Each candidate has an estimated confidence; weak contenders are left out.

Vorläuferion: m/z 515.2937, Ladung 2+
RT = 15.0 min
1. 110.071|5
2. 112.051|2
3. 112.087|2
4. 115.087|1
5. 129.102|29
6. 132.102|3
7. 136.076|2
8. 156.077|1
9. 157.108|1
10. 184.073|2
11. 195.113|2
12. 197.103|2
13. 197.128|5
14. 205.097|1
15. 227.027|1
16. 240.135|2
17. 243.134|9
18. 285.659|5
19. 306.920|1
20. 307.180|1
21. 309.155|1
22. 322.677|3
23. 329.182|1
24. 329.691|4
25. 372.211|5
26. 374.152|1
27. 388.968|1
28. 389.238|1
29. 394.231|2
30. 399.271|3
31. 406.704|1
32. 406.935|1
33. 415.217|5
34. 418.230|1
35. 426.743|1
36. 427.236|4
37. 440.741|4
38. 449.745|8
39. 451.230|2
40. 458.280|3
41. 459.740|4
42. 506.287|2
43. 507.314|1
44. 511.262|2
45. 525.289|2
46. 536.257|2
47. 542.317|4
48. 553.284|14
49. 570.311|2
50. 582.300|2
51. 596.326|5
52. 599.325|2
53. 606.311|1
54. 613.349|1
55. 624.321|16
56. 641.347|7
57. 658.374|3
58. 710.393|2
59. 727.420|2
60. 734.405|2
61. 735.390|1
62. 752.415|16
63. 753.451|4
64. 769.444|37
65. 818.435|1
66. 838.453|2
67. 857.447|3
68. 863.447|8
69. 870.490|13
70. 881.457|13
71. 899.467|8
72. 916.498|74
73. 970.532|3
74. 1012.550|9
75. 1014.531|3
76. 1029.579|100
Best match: RRAGEAKEL - 0.99
PTMs: none
Precursor error: +0.2 ppm
Bond coverage: 4 of 8
Source protein: Coiled-coil alpha-helical rod protein 1 (CCHCR1, Q8TD31)
Taxon: Homo sapiens
Interpreted peaks: 132.102 = y1; 389.238 = y3; 570.311 = b5; 285.659 = b5^2; 641.347 = b6; 769.444 = b7; 449.745 = b8^2; 243.134 = y2-H2O; 372.211 = y3-NH3; 553.284 = b5-NH3; 624.321 = b6-NH3; 752.415 = b7-NH3; 881.457 = b8-NH3; 440.741 = b8-H2O^2; 542.317 = a5; 613.349 = a6; 506.287 = precursor-H2O^2; 1029.579 = precursor; 329.182 = int. EAK; 112.087 = R-NH3 immonium

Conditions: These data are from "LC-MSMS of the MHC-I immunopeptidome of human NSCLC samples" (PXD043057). The sample analysed here came from Homo sapiens. Experimental condition: material: lung tumor tissue; clinical group: non-small cell lung carcinoma; extract: MHC class I immunoprecipitation (W6/32), eluted peptides. Note that the peptides were measured with no protease digestion. Instrument = orbitrap.